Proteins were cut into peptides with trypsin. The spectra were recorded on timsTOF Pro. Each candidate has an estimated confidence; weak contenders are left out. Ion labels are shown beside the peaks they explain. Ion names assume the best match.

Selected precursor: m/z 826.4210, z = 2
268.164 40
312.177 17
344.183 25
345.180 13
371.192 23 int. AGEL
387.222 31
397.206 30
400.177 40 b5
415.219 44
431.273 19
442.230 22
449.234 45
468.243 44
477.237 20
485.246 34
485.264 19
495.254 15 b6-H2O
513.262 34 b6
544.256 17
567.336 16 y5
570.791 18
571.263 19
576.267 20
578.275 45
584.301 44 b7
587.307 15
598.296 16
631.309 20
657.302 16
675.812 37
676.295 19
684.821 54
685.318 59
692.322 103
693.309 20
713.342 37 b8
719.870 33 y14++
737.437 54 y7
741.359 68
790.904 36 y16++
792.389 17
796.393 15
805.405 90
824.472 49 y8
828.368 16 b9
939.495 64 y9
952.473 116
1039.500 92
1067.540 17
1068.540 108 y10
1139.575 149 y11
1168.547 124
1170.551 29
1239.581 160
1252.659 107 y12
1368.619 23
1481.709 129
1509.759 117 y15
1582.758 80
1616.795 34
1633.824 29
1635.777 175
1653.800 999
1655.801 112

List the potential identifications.
AAAGELAEDSGLHALAR
Confidence in the match: confident, 99%